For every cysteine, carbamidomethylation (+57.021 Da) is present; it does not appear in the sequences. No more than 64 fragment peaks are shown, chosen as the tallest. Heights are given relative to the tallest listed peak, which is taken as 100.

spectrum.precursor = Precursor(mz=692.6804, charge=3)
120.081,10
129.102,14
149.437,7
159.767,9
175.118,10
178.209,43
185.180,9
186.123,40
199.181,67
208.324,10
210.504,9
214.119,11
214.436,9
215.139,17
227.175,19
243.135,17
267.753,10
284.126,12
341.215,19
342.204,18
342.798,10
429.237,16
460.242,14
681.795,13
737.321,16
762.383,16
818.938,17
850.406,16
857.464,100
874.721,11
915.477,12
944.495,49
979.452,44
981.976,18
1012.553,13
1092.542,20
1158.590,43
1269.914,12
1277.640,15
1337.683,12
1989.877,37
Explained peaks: 175.118 is y1 +R, 737.321 is y6, 850.406 is y7 +L, 979.452 is y8 +E, 1092.542 is y9 +L, 1277.640 is y11 +GK, 981.976 is y17^2, 243.135 is b2 +IE, 215.139 is a2
Peptide candidates:
1) IEDNVDIGKLELSSMEQR | 0.90
Formula: C86H146N24O33S
Calculated monoisotopic mass: 2075.0205 Da
Precursor error: -0.5 ppm
Backbone bonds with an ion: 8 of 17
Protein match: Uncharacterized protein LOC113508290 isoform X1 (LOC113508290, A0A7E5X1J2)
Location: 18-35

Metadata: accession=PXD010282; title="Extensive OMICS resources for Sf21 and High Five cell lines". Species in the dataset: Spodoptera frugiperda and Trichoplusia ni. The sample: strain: High Five; material: cells; extract: tryptic peptides, high pH reversed-phase prefractionated; method: MaxQuant Andromeda peak list, HCD FTMS. The protease here was trypsin. Fragment m/z values are singly charged equivalents where a charge could be assigned, and as recorded otherwise.